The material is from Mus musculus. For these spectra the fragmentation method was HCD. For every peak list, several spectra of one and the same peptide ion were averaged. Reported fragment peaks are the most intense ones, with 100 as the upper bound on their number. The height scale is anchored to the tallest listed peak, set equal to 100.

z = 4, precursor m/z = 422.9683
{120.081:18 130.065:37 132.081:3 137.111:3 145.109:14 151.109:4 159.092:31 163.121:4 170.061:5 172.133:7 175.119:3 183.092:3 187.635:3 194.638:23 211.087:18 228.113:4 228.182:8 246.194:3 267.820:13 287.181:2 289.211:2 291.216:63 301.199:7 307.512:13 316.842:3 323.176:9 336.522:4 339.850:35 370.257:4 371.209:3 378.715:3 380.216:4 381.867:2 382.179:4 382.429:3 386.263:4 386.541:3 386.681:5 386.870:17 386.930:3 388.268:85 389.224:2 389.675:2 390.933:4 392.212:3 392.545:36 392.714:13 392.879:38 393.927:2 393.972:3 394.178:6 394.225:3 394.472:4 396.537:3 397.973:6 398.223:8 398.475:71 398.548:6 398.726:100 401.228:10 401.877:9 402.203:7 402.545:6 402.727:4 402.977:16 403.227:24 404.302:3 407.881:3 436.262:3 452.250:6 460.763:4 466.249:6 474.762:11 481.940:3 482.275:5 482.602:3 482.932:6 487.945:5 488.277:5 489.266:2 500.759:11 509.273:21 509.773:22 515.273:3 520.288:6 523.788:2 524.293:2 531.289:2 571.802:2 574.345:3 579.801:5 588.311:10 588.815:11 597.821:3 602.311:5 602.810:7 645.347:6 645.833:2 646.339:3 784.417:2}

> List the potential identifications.
- [iTRAQ4plex]-RTQDRFS[Phospho]WPK[iTRAQ4plex] [0.99]

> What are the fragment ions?
291.216	y1
388.268	y2
194.638	y2++
574.345	y3
151.109	b1++
645.347	b4
323.176	b4++
401.228	b5++
267.820	b5+++
474.762	b6++
316.842	b6+++
370.257	y2-H2O
531.289	y7-H3PO4++
784.417	b5-NH3
392.714	b5-NH3++
466.249	b6-NH3++
509.273	b7-H3PO4++
602.311	b8-H3PO4++
398.475	prec-H3PO4++++
120.081	imm(F)
159.092	imm(W)
145.109	intact tag
398.726	prec-H3PO4++++ iso1
509.773	b7-H3PO4++ iso1
602.810	b8-H3PO4++ iso1